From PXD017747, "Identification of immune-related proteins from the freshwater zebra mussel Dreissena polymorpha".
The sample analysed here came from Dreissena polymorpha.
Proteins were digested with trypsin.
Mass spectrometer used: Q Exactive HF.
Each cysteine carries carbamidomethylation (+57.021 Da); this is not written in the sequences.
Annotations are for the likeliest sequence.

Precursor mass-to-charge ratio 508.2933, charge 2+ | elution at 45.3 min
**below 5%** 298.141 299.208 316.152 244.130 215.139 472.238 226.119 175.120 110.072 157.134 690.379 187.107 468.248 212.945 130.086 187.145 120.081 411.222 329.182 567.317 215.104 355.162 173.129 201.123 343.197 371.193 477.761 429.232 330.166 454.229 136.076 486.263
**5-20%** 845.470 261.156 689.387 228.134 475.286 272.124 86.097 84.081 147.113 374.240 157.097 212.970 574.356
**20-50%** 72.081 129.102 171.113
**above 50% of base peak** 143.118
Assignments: a2 143.12; imm(V) 72.08; y1-H2O 129.10; b2 171.11; y8 845.47; y2 261.16; y6 689.39; b3 228.13; y4 475.29; internal GVD 272.12; imm(L/I) 86.10; imm(K-NH3) 84.08; y1 147.11; y3 374.24; internal VG 157.10; y5 574.36; internal DVT-H2O 298.14; internal DVT 316.15; y2-NH3 244.13; internal TL 215.14; internal VD-CO 187.11; y1-NH3 130.09; internal TL-CO 187.15; internal TLN 329.18; internal VD 215.10; internal VT-CO 173.13; internal VT 201.12; internal VGVD 371.19; internal DVTL 429.23
Call: AVGVDVTLNK (0.99)
Precursor error: +1.1 ppm; Explained intensity: 88%; Bond coverage: 8 of 9; From protein: Uncharacterized protein (DPMN_105043, A0A9D4HAV9); Protein's organism: Dreissena polymorpha; Neutral mass: 1014.572 Da